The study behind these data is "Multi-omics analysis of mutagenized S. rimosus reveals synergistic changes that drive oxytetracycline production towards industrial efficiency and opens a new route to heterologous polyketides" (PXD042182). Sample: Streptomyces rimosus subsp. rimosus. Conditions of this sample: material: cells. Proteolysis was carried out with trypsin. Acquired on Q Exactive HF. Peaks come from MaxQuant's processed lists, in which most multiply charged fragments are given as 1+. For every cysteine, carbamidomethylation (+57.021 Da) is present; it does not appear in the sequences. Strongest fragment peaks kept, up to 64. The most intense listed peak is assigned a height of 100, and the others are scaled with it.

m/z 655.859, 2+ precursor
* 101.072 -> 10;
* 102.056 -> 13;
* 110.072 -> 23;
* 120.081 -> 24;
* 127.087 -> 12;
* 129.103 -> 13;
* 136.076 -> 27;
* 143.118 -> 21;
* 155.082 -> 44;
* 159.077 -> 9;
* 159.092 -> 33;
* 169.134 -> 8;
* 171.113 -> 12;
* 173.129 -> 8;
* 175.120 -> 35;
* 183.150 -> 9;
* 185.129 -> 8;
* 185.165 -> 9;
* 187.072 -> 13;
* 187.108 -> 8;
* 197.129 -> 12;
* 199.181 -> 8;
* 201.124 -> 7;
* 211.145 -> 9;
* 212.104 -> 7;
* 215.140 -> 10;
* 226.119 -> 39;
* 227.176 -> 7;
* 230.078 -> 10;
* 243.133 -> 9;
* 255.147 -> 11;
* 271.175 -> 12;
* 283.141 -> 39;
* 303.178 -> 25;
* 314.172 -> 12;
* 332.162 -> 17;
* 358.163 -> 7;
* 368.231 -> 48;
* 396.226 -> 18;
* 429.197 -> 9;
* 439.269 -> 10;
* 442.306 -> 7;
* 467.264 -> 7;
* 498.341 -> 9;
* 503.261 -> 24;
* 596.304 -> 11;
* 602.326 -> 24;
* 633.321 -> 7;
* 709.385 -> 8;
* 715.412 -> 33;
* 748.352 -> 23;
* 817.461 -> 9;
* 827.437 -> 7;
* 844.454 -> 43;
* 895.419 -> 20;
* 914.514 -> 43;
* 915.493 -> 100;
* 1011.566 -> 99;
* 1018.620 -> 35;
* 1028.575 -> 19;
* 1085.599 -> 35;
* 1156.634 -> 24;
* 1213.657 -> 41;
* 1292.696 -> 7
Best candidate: DALPPGFDLPLR (99%)
Protein match: Oxidoreductase (SRIMR7_34870, A0ABY3ZB45); Protein positions: 63-74; Organism: Streptomyces rimosus
Interpreted peaks: 120.081 -> imm(F), 159.077 -> a2, 175.120 -> y1, 187.072 -> b2, 271.175 -> y2-17, 368.231 -> y3-17, 498.341 -> y4, 817.461 -> y7, 914.514 -> y8, 1011.566 -> y9